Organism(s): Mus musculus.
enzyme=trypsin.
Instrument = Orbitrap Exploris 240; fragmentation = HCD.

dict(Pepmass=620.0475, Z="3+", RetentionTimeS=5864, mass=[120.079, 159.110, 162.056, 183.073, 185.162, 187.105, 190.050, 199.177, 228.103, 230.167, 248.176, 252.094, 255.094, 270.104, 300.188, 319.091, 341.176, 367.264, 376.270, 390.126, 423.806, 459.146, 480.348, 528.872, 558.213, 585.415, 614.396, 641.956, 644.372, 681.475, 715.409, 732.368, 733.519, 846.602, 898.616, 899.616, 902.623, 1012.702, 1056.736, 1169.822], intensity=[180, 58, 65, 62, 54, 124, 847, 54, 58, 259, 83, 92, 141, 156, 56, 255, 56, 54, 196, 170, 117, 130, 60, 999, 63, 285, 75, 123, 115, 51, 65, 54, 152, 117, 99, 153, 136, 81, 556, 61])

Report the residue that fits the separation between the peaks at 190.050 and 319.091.
The gap is 129.041, which matches glutamate (E), residue mass 129.043.

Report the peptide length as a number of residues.
Number of residues: 12.

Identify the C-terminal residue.
K = lysine.

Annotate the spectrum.
y(1) 376.270
y(2) 733.519
y(2)^2 367.264
y(3) 846.602
y(3)^2 423.806
y(4)^2 480.348
y(5) 1056.736
y(5)^2 528.872
y(6) 1169.822
y(6)^2 585.415
y(7)^2 641.956
b(1) 190.050
b(2) 319.091
b(3) 390.126
b(2)-CH4SO 255.094
b(4)-H2O 459.146
b(5)-H2O 558.213
a(1) 162.056
internal SV-CO 159.110
internal SV 187.105
internal SVI 300.188
internal PILK(tmt) 681.475
tag ion 230.167

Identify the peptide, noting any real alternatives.
(ac)-M(ox)EASVILPILK(tmt)K(tmt) [0.99]